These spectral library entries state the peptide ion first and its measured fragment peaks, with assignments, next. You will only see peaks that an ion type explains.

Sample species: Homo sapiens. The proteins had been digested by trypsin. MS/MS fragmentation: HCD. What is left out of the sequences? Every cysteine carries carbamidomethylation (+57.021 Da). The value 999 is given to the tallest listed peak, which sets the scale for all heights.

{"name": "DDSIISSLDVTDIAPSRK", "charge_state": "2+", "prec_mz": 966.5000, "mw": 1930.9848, "masses": [129.103, 147.113, 185.091, 201.124, 231.059, 300.084, 318.094, 403.184, 413.167, 431.178, 487.299, 558.335, 651.344, 671.419, 887.498, 986.559, 987.570, 1101.585, 1301.696, 1388.738, 1501.820], "heights": [176, 73, 87, 137, 90, 460, 238, 178, 682, 395, 467, 202, 170, 233, 160, 389, 399, 574, 539, 999, 231], "annotation": ["y1-H2O", "y1", "int(PS)", "int(SI)", "b2", "b3-H2O", "b3", "a4", "b4-H2O", "b4", "y4", "y5", "y12^2", "y6", "y8", "y9", "y9 M+1", "y10", "y12", "y13", "y14"]}
Reliability: secure